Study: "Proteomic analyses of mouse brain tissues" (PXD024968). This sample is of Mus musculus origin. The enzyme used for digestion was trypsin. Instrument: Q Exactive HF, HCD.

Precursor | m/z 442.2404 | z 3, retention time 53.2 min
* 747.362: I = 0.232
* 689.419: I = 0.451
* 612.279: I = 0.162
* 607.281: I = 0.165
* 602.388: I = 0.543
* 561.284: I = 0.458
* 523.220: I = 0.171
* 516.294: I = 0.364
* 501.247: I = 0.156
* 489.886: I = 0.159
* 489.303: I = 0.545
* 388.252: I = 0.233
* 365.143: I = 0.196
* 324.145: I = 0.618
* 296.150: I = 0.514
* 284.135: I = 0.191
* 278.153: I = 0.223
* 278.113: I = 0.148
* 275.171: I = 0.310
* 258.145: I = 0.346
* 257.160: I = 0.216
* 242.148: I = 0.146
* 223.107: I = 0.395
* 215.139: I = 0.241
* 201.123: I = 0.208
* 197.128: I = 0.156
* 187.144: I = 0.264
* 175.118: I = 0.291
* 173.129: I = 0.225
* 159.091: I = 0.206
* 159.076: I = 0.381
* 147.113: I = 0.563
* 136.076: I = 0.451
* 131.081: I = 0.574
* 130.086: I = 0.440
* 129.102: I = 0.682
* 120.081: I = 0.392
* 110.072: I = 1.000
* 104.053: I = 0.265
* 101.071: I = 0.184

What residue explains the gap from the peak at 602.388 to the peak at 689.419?
The step is 87.031; serine (S) has residue mass 87.032 and matches it.

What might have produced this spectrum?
{"SASYNLSLTLQK": 0.99}

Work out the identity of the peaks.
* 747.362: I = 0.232 [unassigned]
* 689.419: I = 0.451 [y6]
* 612.279: I = 0.162 [unassigned]
* 607.281: I = 0.165 [unassigned]
* 602.388: I = 0.543 [y5]
* 561.284: I = 0.458 [unassigned]
* 523.220: I = 0.171 [b5]
* 516.294: I = 0.364 [unassigned]
* 501.247: I = 0.156 [unassigned]
* 489.886: I = 0.159 [unassigned]
* 489.303: I = 0.545 [y4]
* 388.252: I = 0.233 [y3]
* 365.143: I = 0.196 [internal-SYN]
* 324.145: I = 0.618 [unassigned]
* 296.150: I = 0.514 [unassigned]
* 284.135: I = 0.191 [unassigned]
* 278.153: I = 0.223 [unassigned]
* 278.113: I = 0.148 [unassigned]
* 275.171: I = 0.310 [y2]
* 258.145: I = 0.346 [y2-NH3]
* 257.160: I = 0.216 [y2-H2O]
* 242.148: I = 0.146 [unassigned]
* 223.107: I = 0.395 [unassigned]
* 215.139: I = 0.241 [unassigned]
* 201.123: I = 0.208 [unassigned]
* 197.128: I = 0.156 [unassigned]
* 187.144: I = 0.264 [unassigned]
* 175.118: I = 0.291 [unassigned]
* 173.129: I = 0.225 [unassigned]
* 159.091: I = 0.206 [unassigned]
* 159.076: I = 0.381 [b2]
* 147.113: I = 0.563 [y1]
* 136.076: I = 0.451 [imm Y]
* 131.081: I = 0.574 [a2]
* 130.086: I = 0.440 [y1-NH3]
* 129.102: I = 0.682 [y1-H2O]
* 120.081: I = 0.392 [unassigned]
* 110.072: I = 1.000 [unassigned]
* 104.053: I = 0.265 [unassigned]
* 101.071: I = 0.184 [imm Q]